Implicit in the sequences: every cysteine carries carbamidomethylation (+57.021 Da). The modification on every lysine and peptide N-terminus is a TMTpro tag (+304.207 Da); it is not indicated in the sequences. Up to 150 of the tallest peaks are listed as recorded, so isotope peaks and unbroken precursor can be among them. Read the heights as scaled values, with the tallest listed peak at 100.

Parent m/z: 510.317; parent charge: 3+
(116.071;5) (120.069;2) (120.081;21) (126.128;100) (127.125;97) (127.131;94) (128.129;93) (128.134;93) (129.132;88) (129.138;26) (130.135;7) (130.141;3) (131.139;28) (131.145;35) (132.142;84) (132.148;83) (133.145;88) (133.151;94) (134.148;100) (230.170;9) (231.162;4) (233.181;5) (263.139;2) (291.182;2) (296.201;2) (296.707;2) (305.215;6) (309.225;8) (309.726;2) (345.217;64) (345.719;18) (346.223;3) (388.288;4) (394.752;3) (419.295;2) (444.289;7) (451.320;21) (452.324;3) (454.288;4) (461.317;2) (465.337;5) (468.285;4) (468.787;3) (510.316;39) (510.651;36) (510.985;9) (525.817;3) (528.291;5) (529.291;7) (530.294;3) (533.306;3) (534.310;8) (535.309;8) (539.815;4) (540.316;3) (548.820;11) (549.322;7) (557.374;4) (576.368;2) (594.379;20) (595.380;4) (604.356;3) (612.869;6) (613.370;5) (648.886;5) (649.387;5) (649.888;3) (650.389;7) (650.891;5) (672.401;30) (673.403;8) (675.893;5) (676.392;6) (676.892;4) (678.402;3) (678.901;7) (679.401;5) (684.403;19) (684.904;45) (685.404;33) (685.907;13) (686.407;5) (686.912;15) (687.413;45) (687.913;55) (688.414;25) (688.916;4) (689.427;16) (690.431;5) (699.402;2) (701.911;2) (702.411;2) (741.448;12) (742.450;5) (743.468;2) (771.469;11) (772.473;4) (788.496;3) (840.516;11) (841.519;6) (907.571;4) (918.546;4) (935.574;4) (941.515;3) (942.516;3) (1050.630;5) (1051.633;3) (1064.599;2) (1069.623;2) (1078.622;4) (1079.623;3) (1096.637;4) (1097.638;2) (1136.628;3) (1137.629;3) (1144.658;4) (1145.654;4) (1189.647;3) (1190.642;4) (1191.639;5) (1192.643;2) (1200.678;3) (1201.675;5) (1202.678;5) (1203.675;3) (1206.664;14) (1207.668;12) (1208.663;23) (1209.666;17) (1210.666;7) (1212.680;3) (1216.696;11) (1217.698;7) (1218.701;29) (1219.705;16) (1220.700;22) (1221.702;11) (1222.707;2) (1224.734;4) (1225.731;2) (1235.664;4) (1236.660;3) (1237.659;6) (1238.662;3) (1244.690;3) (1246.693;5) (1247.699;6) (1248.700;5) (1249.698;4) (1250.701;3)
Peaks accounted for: y1 451.320, y2 594.379, y3 741.448, y4 840.516, b1 461.317, b1^2 231.162, b3 689.427, b3^2 345.217, b4 788.496, b4^2 394.752, b5^2 468.285, b6 1078.622, b6^2 539.815, y2-H2O 576.368, y6-H2O^2 525.817, b2-NH3 557.374, b3-NH3 672.401, b4-NH3 771.469, b5-NH3 918.546, a6 1050.630, precursor^3 510.316, immonium F 120.081, intact tag 305.215, reporter ion 126.128, reporter ion 127.125, reporter ion 127.131, reporter ion 128.129, reporter ion 128.134, reporter ion 129.132, reporter ion 129.138, reporter ion 130.135, reporter ion 130.141, reporter ion 131.139, reporter ion 131.145, reporter ion 132.142, reporter ion 132.148, reporter ion 133.145, reporter ion 133.151, reporter ion 134.148, b3^2 M+1 345.719, b3^2 M+2 346.223, y1 M+1 452.324, b5^2 M+1 468.787, precursor^3 M+1 510.651, precursor^3 M+2 510.985, b6^2 M+1 540.316, y2 M+1 595.380, b3-NH3 M+1 673.403, b3 M+1 690.431, y3 M+1 742.450, b4-NH3 M+1 772.473, y4 M+1 841.519, a6 M+1 1051.633, b6 M+1 1079.623
Proposed sequence: RLDVFE[+14.0157]K [90%]
Elemental formula: C58[13C]14H119N13[15N]4O18
Theoretical neutral mass: 1527.9270 Da
Intensity explained: 67%
Backbone bonds with an ion: 5 of 6
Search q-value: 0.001
Species: Homo sapiens
Neutral mass: 1527.929 Da
Residues the ladder does not order: L2-D3

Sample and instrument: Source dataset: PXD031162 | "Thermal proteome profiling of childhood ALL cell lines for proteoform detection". Species of origin: Homo sapiens. Cleaved with trypsin. Tandem mass spectra were obtained on Q Exactive HF by means of HCD fragmentation.